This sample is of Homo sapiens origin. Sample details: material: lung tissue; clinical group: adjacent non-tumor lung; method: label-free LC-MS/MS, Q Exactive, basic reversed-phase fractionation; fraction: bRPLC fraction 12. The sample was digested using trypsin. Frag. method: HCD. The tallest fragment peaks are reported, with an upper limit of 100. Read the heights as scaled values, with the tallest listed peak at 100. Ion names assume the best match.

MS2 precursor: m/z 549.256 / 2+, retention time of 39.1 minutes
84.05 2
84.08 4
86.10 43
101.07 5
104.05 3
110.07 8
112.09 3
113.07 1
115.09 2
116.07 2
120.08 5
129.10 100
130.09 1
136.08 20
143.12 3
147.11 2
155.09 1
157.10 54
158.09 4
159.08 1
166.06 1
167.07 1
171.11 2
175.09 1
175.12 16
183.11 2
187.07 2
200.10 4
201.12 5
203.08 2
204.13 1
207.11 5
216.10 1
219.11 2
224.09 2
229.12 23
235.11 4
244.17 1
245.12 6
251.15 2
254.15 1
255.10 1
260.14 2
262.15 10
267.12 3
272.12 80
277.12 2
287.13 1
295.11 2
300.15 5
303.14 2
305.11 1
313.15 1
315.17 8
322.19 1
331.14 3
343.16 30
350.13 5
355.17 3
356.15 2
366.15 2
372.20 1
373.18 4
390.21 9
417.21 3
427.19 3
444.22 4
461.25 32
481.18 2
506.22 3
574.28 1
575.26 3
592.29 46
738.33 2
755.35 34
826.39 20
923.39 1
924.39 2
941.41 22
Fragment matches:
84.05 → Imm-Q-NH3
86.10 → Imm-L/I
101.07 → Imm-Q
104.05 → Imm-M
112.09 → Imm-R-NH3
129.10 → a1
136.08 → Imm-Y
157.10 → b1
158.09 → y1-NH3
159.08 → internal DA-CO
175.09 → internal MA-CO
175.12 → y1
187.07 → internal DA
200.10 → internal AQ
203.08 → internal MA
207.11 → internal AY-CO
216.10 → internal QS
235.11 → internal AY
245.12 → y2-NH3
262.15 → y2
267.12 → internal YM-CO
272.12 → b2
287.13 → internal AQS
295.11 → internal YM
315.17 → a3
331.14 → internal MAQ
343.16 → b3
350.13 → internal DAY
366.15 → internal AYM
372.20 → y3-H2O
373.18 → y3-NH3
390.21 → y3
444.22 → y4-NH3
461.25 → y4
481.18 → internal DAYM
506.22 → b4
574.28 → y5-H2O
575.26 → y5-NH3
592.29 → y5
738.33 → y6-NH3
755.35 → y6
826.39 → y7
923.39 → b8
924.39 → y8-NH3
941.41 → y8
What it could be:
1. [+43.0058]-IDAYMAQSR (prob. 99%)
Modified residues: carbamylation on the N-terminus; Protein match: Band 3 anion transport protein (SLC4A1, P02730); Position in protein: 296-304; Measured neutral mass: 1096.497 Da; Stretches of unproven order: none